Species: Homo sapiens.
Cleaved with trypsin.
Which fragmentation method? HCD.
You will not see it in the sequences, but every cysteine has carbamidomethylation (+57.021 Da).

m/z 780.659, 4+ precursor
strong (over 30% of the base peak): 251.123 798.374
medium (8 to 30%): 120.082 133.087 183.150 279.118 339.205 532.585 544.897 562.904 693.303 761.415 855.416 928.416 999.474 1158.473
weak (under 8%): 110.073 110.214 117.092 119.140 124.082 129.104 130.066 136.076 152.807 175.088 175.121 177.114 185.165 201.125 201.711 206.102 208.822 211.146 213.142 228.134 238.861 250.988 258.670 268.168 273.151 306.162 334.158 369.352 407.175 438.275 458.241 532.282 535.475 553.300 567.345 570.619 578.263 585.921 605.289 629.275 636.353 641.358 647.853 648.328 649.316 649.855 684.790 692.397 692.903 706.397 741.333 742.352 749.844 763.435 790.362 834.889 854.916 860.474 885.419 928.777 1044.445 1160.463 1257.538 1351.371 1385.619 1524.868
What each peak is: 605.289 -> y5, 742.352 -> y6 +H, 928.416 -> y8 +GE, 1158.473 -> y10 +DD, 1257.538 -> y11 +V, 629.275 -> y11²⁺, 693.303 -> y13²⁺ +GA, 749.844 -> y14²⁺ +L, 798.374 -> y15²⁺ +P, 532.585 -> y15³⁺, 854.916 -> y16²⁺ +I, 279.118 -> b2 +MF, 407.175 -> b3 +Q, 649.855 -> b11²⁺, 706.397 -> b12²⁺ +L, 1524.868 -> b13 +I, 129.104 -> y1-H2O, 130.066 -> y2-NH3²⁺, 684.790 -> y13-NH3²⁺, 741.333 -> y14-NH3²⁺, 251.123 -> a2, 183.150 -> IP-CO internal, 211.146 -> IP internal, 228.134 -> GAV internal, 268.168 -> PLG internal, 339.205 -> PLGA internal, 438.275 -> PLGAV internal, 553.300 -> PLGAVD internal, 110.073 -> imm. H, 120.082 -> imm. F
Suggested sequence: MFQEIVHKSVVLIPLGAVDDGEHSQNEK (fairly high, 90%)
PTMs: none; Chemical formula: C137H219N37O44S; Share of listed intensity explained: 56%; Bond coverage: 12 of 27; Source protein: Beta-Ala-His dipeptidase (CNDP1, Q96KN2); Protein positions: 456-483; Organism: Homo sapiens; Precursor neutral mass: 3118.607 Da; Stretches of unproven order: M1-F2, E4-V11, G16-A17, G21-E22, S24-K28